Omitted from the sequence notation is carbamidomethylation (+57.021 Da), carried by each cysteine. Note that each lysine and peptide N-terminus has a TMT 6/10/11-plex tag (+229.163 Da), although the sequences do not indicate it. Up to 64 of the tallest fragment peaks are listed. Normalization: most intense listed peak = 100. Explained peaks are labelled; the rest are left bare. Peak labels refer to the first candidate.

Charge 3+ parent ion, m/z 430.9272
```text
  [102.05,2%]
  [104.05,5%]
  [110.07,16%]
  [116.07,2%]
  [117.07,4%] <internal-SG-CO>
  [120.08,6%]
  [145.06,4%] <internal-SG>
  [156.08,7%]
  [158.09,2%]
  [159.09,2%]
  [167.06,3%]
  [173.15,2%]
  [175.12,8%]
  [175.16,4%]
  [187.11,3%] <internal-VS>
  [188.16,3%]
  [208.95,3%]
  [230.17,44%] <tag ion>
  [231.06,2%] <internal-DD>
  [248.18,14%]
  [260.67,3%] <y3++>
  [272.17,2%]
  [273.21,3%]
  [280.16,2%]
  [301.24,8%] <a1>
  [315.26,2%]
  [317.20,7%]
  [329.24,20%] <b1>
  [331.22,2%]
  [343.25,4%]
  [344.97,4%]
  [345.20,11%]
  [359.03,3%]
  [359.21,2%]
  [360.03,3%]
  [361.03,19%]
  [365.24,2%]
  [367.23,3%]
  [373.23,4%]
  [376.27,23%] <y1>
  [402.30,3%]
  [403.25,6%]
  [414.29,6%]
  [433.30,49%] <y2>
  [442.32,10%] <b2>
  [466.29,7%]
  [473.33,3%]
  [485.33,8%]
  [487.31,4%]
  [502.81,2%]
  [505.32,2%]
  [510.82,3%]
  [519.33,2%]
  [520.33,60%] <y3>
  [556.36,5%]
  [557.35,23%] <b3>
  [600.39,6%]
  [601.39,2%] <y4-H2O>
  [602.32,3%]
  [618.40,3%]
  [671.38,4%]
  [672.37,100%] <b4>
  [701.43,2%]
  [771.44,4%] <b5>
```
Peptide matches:
* VLDDVSGK 0.99
Modifications: only the fixed ones
Elemental formula: C51[13C]8H101N11[15N]2O18
Theoretical neutral mass: 1289.7597 Da
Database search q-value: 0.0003

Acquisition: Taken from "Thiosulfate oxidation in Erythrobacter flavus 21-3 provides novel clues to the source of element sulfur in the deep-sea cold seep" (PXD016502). Sample: Qipengyuania flava. The study asks how the cold-seep bacterium Erythrobacter flavus 21-3, which lacks the Sox complex, oxidises thiosulfate and makes zero-valent sulfur. TMT proteomics compared cells grown in 2216E medium with or without 40 mM thiosulfate, harvested at 18 h and 36 h, in three biological replicates. Candidate genes were then tested with knockout mutants. Cells lysed in 8 M urea with sonication, reduced, alkylated and digested with trypsin; TMT labelled; high-pH reversed-phase fractionation into 18 fractions; nanoLC-MS/MS on a Q Exactive Plus with an EASY-nLC 1000. Sample details: strain: 21-3; genome: CP032228; material: cells; genotype: wild type; medium: 2216E marine broth in artificial seawater. Digestion protease: trypsin. Instrument: Q Exactive Plus, HCD.